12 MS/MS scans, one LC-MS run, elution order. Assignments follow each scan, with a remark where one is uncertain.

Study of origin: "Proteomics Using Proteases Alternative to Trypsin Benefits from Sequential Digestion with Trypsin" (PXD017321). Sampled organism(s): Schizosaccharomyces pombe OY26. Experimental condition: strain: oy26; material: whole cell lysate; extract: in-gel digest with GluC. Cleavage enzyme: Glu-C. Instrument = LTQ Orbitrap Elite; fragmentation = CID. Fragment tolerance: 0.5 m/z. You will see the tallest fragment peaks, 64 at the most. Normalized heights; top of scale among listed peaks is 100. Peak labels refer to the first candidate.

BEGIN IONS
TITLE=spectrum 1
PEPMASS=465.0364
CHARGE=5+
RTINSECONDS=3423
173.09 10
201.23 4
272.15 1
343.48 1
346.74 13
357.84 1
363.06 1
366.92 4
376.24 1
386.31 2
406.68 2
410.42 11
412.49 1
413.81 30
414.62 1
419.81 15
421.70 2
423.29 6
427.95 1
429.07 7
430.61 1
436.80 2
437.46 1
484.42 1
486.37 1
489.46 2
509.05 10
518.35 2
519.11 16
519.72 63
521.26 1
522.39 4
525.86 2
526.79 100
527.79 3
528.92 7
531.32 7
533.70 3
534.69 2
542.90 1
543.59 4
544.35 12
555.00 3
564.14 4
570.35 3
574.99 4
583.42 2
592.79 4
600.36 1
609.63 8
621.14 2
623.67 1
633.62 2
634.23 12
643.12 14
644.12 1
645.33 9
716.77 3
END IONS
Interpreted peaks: 645.33 = y6+; 410.42 = y8++ +SS; 519.72 = y10++ +FA; 201.23 = b2+ +SL; 643.12 = b12++; 173.09 = a2+; 634.23 = b12-H2O++ or b12-NH3++
Best candidate: SLAVDKHYGDPTFASSGVKRGE
Estimated confidence: 0.99
Molecular formula: C101H157N29O34 | Mass error: +0.4 ppm | Bonds covered: 4 of 21 | Species: Schizosaccharomyces pombe

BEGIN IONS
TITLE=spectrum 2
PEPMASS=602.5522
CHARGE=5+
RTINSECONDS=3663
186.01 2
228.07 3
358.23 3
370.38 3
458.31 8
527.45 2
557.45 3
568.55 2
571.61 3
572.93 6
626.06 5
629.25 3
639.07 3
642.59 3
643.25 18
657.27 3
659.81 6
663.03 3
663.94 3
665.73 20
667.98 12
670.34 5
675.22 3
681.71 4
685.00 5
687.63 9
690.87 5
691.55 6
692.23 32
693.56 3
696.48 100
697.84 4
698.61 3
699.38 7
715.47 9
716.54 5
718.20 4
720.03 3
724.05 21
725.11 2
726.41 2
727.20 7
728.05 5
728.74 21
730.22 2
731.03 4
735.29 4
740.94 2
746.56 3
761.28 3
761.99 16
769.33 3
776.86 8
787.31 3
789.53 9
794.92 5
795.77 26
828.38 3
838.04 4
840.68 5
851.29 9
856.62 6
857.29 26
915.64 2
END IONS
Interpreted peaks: 715.47 = y6+; 828.38 = y7+ +L; 915.64 = y8+ +S; 665.73 = y12++; 724.05 = y20+++; 228.07 = b2+ +VK; 776.86 = b15++ or y14-H2O++; 716.54 = y6+ isotope
Best candidate: VKNVGKTLVNRTAGLKNANDSLKGRILE
Estimated confidence: 0.99
Molecular formula: C129H230N42O40 | Mass error: -0.3 ppm | Bonds covered: 6 of 27

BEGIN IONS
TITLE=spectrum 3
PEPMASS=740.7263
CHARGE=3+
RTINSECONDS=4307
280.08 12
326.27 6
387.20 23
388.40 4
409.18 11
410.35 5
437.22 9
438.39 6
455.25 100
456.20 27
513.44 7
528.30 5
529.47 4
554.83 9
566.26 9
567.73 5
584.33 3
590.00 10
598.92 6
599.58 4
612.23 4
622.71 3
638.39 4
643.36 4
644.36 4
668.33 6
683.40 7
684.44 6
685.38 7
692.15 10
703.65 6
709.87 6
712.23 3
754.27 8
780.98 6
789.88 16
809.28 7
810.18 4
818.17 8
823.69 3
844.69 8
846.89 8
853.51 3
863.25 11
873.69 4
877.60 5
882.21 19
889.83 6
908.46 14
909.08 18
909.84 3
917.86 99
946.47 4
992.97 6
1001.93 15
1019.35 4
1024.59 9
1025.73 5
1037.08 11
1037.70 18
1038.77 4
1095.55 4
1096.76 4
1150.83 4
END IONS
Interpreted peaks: 387.20 = y4+; 643.36 = y8+; 1024.59 = y13+; 1095.55 = y14+ +A; 513.44 = b5+; 598.92 = b14++; 789.88 = b19++; 818.17 = b20++ +G; 882.21 = b22++ +GA; 917.86 = b23++ +A; 1001.93 = b25++ +PA; 1037.08 = b26++ +A; 590.00 = b14-H2O++; 908.46 = b23-H2O++; 388.40 = y4+ isotope; 1025.73 = y13+ isotope
Best candidate: KLATVPTGGAASAAPAAAAGGAAPAAE
Estimated confidence: 0.90
Molecular formula: C95H158N28O33 | Mass error: +1.1 ppm | Bonds covered: 9 of 26 | Species: Schizosaccharomyces pombe

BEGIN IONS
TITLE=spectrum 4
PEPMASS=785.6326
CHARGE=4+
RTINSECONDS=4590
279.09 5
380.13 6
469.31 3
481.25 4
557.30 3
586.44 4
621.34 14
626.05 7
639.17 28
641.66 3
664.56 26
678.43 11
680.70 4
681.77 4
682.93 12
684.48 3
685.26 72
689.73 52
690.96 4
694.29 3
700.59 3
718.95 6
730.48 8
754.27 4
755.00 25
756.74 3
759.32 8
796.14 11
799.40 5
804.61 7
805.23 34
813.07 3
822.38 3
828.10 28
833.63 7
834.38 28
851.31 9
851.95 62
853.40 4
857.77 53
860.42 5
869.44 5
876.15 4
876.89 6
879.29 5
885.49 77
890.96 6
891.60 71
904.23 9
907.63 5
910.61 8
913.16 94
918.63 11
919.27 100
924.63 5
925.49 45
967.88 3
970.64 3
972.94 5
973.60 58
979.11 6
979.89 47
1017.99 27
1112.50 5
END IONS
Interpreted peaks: 469.31 = y4+; 682.93 = y14++; 639.17 = y18+++; 586.44 = b6+; 754.27 = b8+ +PA; 869.44 = b9+ +D; 1112.50 = b11+ +KD; 857.77 = b25+++; 851.31 = b9-H2O+
Best candidate: AADKSLPADKDIHINWTGHGGNISATTYDA
Estimated confidence: 0.95
Molecular formula: C136H207N39O47 | Mass error: +0.2 ppm | Bonds covered: 8 of 29 | Species: Schizosaccharomyces pombe

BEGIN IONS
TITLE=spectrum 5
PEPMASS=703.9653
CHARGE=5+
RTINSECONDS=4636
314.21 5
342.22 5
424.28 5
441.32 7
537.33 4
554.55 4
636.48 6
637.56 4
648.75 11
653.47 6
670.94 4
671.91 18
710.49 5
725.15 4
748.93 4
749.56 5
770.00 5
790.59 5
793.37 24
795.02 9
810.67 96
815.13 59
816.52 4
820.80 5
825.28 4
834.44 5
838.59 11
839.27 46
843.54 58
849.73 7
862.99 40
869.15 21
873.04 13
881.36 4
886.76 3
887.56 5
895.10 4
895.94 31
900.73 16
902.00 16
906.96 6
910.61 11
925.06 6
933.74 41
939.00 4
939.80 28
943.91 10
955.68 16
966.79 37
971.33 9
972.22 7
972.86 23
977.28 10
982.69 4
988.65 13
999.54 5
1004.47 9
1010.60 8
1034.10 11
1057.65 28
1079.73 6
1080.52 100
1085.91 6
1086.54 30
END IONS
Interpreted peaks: 939.80 = y19++; 342.22 = b4+; 441.32 = b5+ +V; 653.47 = b7+ +IV; 710.49 = b8+ +G; 424.28 = b5-NH3+; 537.33 = b6-NH3+
Best candidate: AGNVVIVGGGDTATVAKKYGKEDALSHVSTGGGASLE
Estimated confidence: 0.60
Other candidates: none of these (0.40)

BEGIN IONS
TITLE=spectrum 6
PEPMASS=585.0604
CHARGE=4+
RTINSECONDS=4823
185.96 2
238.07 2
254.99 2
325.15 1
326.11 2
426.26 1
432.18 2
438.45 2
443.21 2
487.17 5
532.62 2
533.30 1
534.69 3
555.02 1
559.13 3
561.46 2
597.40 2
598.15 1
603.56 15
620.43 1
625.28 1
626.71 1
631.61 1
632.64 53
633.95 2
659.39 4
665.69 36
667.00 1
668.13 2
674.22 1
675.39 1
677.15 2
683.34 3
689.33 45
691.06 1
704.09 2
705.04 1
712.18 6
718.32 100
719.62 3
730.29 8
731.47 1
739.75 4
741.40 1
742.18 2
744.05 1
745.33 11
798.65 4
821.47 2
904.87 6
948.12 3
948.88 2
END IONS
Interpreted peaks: 432.18 = y4+; 821.47 = y7+ +FIE; 730.29 = y13++; 487.17 = y13+++; 798.65 = y14++ +H; 532.62 = y14+++; 603.56 = y16+++ +PD; 948.12 = y17++ +S; 632.64 = y17+++; 665.69 = y18+++ +V; 689.33 = y19+++ +A; 718.32 = y20+++ +S; 185.96 = b2+ +NA; 742.18 = b8+; 254.99 = b3-H2O+
Best candidate: NASAVSPDHPVVITKFIEGARE
Estimated confidence: 0.99
Molecular formula: C103H165N29O33 | Mass error: +0.0 ppm | Bonds covered: 9 of 21 | Species: Schizosaccharomyces pombe

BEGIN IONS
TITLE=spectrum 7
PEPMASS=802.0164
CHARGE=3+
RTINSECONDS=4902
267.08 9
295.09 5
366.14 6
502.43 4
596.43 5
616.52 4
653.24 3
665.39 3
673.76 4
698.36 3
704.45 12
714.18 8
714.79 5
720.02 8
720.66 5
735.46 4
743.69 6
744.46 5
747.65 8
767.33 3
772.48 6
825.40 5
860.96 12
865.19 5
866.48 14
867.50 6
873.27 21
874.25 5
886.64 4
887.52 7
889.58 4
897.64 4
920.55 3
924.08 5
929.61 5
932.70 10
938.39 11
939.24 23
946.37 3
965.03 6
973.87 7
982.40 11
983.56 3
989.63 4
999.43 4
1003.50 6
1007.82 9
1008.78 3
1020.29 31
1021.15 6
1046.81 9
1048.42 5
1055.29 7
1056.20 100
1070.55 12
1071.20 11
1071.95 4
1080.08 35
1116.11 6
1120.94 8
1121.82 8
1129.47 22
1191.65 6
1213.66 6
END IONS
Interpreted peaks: 653.24 = y6+; 866.48 = y8+ +GR; 1003.50 = y9+ +H; 1191.65 = y11+ +ST; 596.43 = y11++; 735.46 = y13++ +YD; 873.27 = y15++ +FK; 938.39 = y16++ +M; 1020.29 = y17++ +Y; 1120.94 = y19++ +MA; 295.09 = b2+ +YM; 366.14 = b3+ +A; 1213.66 = b9+; 1007.82 = b16++; 1129.47 = b19++ +GSV; 267.08 = a2+; 1046.81 = y18-H2O++ or y18-NH3++; 1070.55 = b18-H2O++ or a8+; 867.50 = y8+ isotope
Best candidate: YMAYMFKYDSTHGRFDGSVE
Estimated confidence: 0.99
Molecular formula: C108H150N26O33S2 | Mass error: -1.1 ppm | Bonds covered: 12 of 19 | Species: Schizosaccharomyces pombe

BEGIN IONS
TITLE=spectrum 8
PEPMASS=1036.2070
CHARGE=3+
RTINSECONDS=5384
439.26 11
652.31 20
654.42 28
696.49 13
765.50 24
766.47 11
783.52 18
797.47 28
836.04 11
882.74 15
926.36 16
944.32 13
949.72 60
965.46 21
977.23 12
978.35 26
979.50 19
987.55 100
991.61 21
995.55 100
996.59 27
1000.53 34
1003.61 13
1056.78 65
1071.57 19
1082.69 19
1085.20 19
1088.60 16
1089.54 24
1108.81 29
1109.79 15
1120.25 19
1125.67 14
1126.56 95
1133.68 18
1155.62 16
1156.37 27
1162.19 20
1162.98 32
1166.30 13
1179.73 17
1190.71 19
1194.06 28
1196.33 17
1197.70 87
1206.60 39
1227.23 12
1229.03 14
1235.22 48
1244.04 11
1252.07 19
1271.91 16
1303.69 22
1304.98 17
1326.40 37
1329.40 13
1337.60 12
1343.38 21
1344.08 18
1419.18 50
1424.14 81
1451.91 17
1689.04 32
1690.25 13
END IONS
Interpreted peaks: 654.42 = y6+; 783.52 = y7+ +E; 995.55 = y9+ +PD; 1108.81 = y10+ +L; 1179.73 = y11+ +A; 1419.18 = y14+ +PAA; 987.55 = y20++; 1071.57 = y22++ +PA; 1155.62 = y24++ +PA; 1206.60 = y25++ +T; 696.49 = b9+; 797.47 = b10+ +T; 965.46 = b12+ +PA; 1133.68 = b14+ +PA; 1689.04 = b20+; 1056.78 = b25++; 1162.98 = b27++ +PD; 1227.23 = b28++ +E; 1424.14 = b32++; 765.50 = y7-H2O+; 439.26 = b6-H2O+; 836.04 = b20-H2O++; 766.47 = y7-H2O+ isotope; 996.59 = y9+ isotope; 1109.79 = y10+ isotope
Best candidate: TAAAAAPAATPAPAPAQTSAPAAALPDEPPKALE
Estimated confidence: 0.90
Molecular formula: C137H220N36O46 | Mass error: +0.3 ppm | Bonds covered: 11 of 33 | Species: Schizosaccharomyces pombe

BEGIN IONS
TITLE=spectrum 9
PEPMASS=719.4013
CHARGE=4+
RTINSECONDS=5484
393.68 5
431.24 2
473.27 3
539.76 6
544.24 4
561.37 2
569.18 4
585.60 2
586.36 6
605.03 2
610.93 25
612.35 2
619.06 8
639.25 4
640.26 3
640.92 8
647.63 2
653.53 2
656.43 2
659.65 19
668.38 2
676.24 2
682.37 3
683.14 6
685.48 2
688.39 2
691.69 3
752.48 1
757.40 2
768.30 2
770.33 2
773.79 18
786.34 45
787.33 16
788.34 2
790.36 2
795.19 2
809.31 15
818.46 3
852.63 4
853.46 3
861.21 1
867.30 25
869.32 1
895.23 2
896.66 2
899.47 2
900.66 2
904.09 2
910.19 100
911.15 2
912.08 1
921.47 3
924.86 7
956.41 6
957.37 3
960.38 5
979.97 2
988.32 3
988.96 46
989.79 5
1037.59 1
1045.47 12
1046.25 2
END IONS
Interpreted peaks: 786.34 = y6+; 899.47 = y7+ +I; 956.41 = y8+ +G; 773.79 = b14++; 809.31 = b15++ +A; 852.63 = b16++ +S; 988.96 = b20++; 659.65 = b20+++; 1045.47 = b21++ +I; 910.19 = b26+++; 768.30 = y6-H2O+; 867.30 = y17-H2O++ or b25+++; 787.33 = y6+ isotope; 957.37 = y8+ isotope
Best candidate: LVRLVKNSVNIPVIASSGAGIPQHFEE
Estimated confidence: 0.90
Molecular formula: C129H212N36O38 | Mass error: -0.1 ppm | Bonds covered: 7 of 26 | Species: Schizosaccharomyces pombe

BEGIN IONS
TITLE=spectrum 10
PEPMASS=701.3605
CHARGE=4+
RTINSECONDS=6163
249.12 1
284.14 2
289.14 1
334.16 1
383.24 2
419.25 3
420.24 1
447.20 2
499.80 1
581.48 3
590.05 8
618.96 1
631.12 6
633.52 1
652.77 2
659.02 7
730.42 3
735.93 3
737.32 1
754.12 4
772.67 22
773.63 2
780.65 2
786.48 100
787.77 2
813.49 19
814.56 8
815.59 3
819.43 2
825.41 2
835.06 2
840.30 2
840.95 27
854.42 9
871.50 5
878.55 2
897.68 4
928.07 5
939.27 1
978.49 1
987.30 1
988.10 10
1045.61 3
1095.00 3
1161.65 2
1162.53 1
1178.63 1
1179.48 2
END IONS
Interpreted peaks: 813.49 = y7+; 1095.00 = y19++; 772.67 = y13-H2O++; 419.25 = a4+; 786.48 = y21+++ or b21+++; 814.56 = y7+ isotope
Best candidate: LGIYPAVDPLDSKSRMMDPRILGEE
Estimated confidence: 0.90
Molecular formula: C122H200N32O39S2 | Mass error: +1.3 ppm | Bonds covered: 2 of 24 | Species: Schizosaccharomyces pombe

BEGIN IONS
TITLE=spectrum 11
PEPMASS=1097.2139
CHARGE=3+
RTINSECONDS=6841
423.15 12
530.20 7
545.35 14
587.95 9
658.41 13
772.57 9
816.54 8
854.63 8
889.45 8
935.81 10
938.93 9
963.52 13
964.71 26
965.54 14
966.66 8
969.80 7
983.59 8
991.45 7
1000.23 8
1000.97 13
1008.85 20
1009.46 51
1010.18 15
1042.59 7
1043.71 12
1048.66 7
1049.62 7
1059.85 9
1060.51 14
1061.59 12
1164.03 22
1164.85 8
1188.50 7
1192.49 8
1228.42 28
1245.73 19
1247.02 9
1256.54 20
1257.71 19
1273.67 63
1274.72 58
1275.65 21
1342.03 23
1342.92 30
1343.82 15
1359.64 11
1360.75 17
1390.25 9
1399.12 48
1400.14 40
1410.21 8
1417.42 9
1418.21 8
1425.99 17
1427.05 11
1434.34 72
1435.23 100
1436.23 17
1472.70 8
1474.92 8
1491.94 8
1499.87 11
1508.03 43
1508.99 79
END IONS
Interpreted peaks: 423.15 = y3+ +FQE; 1188.50 = y12+; 1245.73 = y13+ +G; 1359.64 = y14+ +N; 1472.70 = y15+ +L; 1009.46 = y20++; 1164.03 = y23++ +LPV; 991.45 = y29+++; 964.71 = b9+; 587.95 = b11++ +LP; 1273.67 = b12+ +V; 1192.49 = b23++; 1256.54 = b25++ +AG; 1399.12 = b28++ +GDL; 1434.34 = b29++ +A; 1508.03 = b30++ +F; 1048.66 = b31+++ +Q; 965.54 = b9+ isotope; 1274.72 = b12+ isotope
Best candidate: NFGTKGPYVLPVPSFNVLNGGSHAGGDLAFQE
Estimated confidence: 0.90
Molecular formula: C150H221N39O45 | Mass error: -0.2 ppm | Bonds covered: 14 of 31 | Species: Schizosaccharomyces pombe

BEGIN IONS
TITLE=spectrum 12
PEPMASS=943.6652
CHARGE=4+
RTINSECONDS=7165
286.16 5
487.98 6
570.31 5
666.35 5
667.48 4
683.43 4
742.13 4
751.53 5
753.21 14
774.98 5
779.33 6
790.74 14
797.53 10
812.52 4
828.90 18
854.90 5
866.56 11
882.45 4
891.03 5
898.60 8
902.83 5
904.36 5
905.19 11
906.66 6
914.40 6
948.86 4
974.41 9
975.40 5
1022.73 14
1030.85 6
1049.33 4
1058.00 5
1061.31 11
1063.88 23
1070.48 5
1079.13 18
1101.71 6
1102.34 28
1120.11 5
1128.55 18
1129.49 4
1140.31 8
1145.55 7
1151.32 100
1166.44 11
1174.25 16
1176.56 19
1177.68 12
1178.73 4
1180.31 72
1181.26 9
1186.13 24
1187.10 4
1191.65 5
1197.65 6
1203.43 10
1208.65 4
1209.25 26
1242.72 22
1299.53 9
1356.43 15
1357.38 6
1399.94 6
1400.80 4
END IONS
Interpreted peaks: 683.43 = y6+; 974.41 = y9+ +PGH; 1061.31 = y10+ +S; 1176.56 = y11+ +D; 812.52 = b14++; 948.86 = b17++ +GTD; 1022.73 = b18++ +F; 1079.13 = b19++ +L; 1128.55 = b20++ +V; 790.74 = b21+++ +N; 1356.43 = b24++ +LID; 1399.94 = b25++ +S; 1063.88 = b29+++; 1151.32 = b31+++ +DF; 1180.31 = b32+++ +S; 1209.25 = b33+++ +S; 975.40 = y9+ isotope; 1177.68 = y11+ isotope
Best candidate: MTDDDMKDMKEPADGTDFLVNLIDSPGHVDFSSE
Estimated confidence: 0.90
Molecular formula: C159H243N39O61S3 | Mass error: +1.1 ppm | Bonds covered: 14 of 33 | Species: Schizosaccharomyces pombe